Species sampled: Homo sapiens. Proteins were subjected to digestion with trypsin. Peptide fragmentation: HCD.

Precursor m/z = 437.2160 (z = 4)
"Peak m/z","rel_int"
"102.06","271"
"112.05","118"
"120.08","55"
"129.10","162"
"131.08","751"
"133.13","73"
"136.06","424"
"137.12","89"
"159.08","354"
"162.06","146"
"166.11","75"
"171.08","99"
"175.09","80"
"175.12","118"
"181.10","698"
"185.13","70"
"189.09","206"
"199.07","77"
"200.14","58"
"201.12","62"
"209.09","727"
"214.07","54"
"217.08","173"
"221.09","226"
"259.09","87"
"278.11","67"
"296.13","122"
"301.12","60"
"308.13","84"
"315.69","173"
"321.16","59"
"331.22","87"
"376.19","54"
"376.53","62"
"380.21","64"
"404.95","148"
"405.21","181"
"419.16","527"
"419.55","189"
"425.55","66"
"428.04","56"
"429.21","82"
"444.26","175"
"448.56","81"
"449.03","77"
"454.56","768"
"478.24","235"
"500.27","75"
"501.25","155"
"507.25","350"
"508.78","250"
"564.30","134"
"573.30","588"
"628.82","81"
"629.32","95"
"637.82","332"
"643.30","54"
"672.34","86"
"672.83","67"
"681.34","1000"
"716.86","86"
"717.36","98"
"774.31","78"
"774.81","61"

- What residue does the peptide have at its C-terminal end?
  Residue: arginine (R).

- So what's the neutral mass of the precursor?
  With 1.00728 as the proton mass, (m/z − 1.00728) × 4 = 1744.835 Da.

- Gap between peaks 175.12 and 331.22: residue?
  The gap equals 156.10 and corresponds to arginine (R), which has a residue mass of 156.10.

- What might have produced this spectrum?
  EPSASEEEKELGERR
Confidence in the match: 99%
Could also be: none

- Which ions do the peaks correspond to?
  681.34 -> y11(2+), 454.56 -> y11(3+), 131.08 -> int(SA-28), 209.09 -> b2-18, 573.30 -> y9(2+), 159.08 -> int(SA), 507.25 -> y13(3+), 637.82 -> y10(2+), 102.06 -> a1, 508.78 -> y8(2+), 478.24 -> y12(3+), 189.09 -> int(SE-28), 405.21 -> y14(4+) M+1, 444.26 -> y7(2+), 217.08 -> int(SE), 315.69 -> y5(2+), 404.95 -> y14(4+), 564.30 -> y9-18(2+), 296.13 -> b3-18, 175.12 -> y1, 717.36 -> y12(2+) M+1, 629.32 -> y10-17(2+), 259.09 -> int(EE), 331.22 -> y2, 672.34 -> y11-18(2+), 716.86 -> y12(2+), 628.82 -> y10-18(2+), 199.07 -> int(SE-18), 166.11 -> y2(2+), 500.27 -> y8-17(2+), 672.83 -> y11-17(2+), 425.55 -> y10(3+), 380.21 -> y6(2+)